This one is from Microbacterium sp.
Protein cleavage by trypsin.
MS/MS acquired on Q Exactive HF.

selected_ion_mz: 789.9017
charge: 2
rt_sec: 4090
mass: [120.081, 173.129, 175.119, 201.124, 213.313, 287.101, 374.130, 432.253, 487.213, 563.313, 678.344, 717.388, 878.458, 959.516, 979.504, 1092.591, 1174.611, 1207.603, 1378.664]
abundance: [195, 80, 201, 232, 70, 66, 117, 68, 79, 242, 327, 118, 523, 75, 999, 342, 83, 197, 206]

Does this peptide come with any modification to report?
No.

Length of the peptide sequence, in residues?
The peptide has 15 residues.

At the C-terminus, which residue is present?
R, that is, arginine.

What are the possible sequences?
LSGNDLTSLDSTLSR
Certainty: 0.99

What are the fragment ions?
173.13 is a2, 175.12 is y1, 201.12 is b2, 287.10 is int GND, 374.13 is int SGND, 487.21 is b5, 563.31 is y5, 678.34 is y6, 878.46 is y8, 979.50 is y9, 1092.59 is y10, 1207.60 is y11

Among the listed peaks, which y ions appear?
y1, y5, y6, y8, y9, y10 and y11.

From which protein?
AAA family ATPase (NMQ05_09970, A0ACD4B231, Microbacterium maritypicum), residues 882 to 896 (shared; other genes: 3).

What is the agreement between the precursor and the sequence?
With a calculated m/z of 789.9021, the error comes to -0.5 ppm.